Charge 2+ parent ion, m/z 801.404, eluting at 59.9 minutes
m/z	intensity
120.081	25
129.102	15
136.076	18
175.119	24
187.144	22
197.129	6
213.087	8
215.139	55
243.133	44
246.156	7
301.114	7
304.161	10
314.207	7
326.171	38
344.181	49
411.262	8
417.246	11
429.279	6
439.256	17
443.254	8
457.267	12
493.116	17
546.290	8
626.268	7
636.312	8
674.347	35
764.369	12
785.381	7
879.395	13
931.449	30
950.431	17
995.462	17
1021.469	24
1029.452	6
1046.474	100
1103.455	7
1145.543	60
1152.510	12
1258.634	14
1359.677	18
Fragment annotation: 175.12: y1, 215.14: a2, 243.13: b2, 304.16: y2, 314.21: int(TLV), 326.17: b3-18, 344.18: b3, 417.25: y3, 439.26: b4-18, 457.27: b4, 546.29: y4, 674.35: y6, 785.38: y7-17, 931.45: y8, 1029.45: y9-17, 1046.47: y9, 1145.54: y10, 1258.63: y11, 1359.68: y12
Possible sequences:
1) LETLVDEQGAEIER (99%)
PTMs: none | Molecular formula: C67H112N18O27 | Bond coverage: 10 of 13 | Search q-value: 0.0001 | From protein: Uncharacterized protein (GL50803_006464, A8B467)

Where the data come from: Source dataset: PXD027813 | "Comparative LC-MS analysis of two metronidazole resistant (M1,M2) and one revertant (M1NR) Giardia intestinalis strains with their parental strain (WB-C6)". The sample comes from Giardia lamblia ATCC 50803. The protease here was trypsin. Instrument: Q Exactive Plus, HCD.